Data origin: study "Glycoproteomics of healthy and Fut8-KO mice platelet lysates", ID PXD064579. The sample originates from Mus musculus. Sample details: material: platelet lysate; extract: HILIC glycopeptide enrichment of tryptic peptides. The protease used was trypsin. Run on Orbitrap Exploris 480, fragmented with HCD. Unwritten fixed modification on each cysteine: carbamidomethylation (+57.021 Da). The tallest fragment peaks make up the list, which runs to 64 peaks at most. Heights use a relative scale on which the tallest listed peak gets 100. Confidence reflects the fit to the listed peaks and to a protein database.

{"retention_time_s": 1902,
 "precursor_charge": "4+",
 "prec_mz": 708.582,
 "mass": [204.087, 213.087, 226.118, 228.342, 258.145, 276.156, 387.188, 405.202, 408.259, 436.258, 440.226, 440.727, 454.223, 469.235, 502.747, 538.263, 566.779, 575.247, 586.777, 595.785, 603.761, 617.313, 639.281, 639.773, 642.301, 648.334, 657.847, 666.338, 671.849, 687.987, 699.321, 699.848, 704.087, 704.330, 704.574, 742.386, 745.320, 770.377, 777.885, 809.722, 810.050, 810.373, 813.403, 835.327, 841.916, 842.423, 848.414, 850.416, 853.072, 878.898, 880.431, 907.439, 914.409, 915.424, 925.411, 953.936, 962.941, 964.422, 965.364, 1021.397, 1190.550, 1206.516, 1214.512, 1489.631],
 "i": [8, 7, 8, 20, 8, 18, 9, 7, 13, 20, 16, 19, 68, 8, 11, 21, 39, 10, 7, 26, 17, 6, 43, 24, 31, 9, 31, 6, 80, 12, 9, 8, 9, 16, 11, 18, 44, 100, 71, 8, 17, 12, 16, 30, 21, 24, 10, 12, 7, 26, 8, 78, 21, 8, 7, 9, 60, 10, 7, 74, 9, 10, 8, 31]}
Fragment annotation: 276.156 [y2], 405.202 [y3], 835.327 [y7], 1021.397 [y9], 575.247 [y10²⁺], 1206.516 [y11], 603.761 [y11²⁺], 639.281 [y12²⁺], 1489.631 [y14], 745.320 [y14²⁺], 878.898 [y17²⁺], 914.409 [y18²⁺], 962.941 [y19²⁺], 642.301 [y19³⁺], 687.987 [y20³⁺], 770.377 [b8], 907.439 [b9], 454.223 [b9²⁺], 502.747 [b10²⁺], 538.263 [b11²⁺], 566.779 [b12²⁺], 671.849 [b14²⁺], 777.885 [b16²⁺], 813.403 [b17²⁺], 841.916 [b18²⁺], 666.338 [b21³⁺], 809.722 [b25³⁺], 258.145 [y2-H2O], 387.188 [y3-H2O], 953.936 [y19-H2O²⁺], 742.386 [a8], 704.087 [precursor-H2O⁴⁺], 704.330 [precursor-NH3⁴⁺], 213.087 [internal PD], 226.118 [internal PAG], 436.258 [internal PAGPI], 704.574 [precursor-NH3⁴⁺ M+1], 810.050 [b25³⁺ M+1], 842.423 [b18²⁺ M+1]
Best match: RAEAPSSAHPAGPIPDAGKGEGEEDEEK (prob. 90%)
PTMs: none | Molecular formula: C117H183N35O47 | Theoretical neutral mass: 2830.3006 Da | Share of listed intensity explained: 79% | Cleavages seen: 13 of 27 | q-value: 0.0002 | Measured neutral mass: 2830.299 Da | Order not fixed by the main ion series: R1-A8, P13-I14, P15-D16, G20-E21, G22-D25, E27-K28